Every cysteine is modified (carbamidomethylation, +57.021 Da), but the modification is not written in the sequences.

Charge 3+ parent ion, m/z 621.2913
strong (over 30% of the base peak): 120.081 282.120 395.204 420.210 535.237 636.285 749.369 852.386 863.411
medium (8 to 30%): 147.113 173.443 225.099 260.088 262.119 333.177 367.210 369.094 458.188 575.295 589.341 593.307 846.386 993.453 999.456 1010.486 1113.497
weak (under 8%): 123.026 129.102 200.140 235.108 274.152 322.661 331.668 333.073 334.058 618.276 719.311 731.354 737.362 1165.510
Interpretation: SHGLPTSGDFNLTDSGEK
ID confidence: 0.99
Mods: none
Molecular formula: C78H120N22O31
Calculated monoisotopic mass: 1860.8490 Da
Precursor mass error: +1.7 ppm
Cleavages seen: 13 of 17
Residues the ladder does not order: S1-H2, P5-T6, S7-G8, G16-E17
Matched peaks:
120.081 → Imm-F
129.102 → y1-H2O
147.113 → y1
225.099 → b2
260.088 → SGD internal
262.119 → FN internal
282.120 → b3
331.668 → b7-H2O++
333.177 → y3
367.210 → a4
395.204 → b4
420.210 → y4
458.188 → PTSGD internal
535.237 → y5
575.295 → b6-H2O
593.307 → b6
618.276 → y6-H2O
636.285 → y6
731.354 → y7-H2O
737.362 → b8
749.369 → y7
846.386 → y8-NH3
852.386 → b9
863.411 → y8
993.453 → y9-NH3
999.456 → b10
1010.486 → y9
1113.497 → b11
1165.510 → y11-NH3

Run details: The material is from Mus musculus. Conditions of this sample: material: testis lysate; treatment: SLX/SLXL1 antibody immunoprecipitation. Proteins were proteolysed with trypsin. Note that fragmentation was by HCD.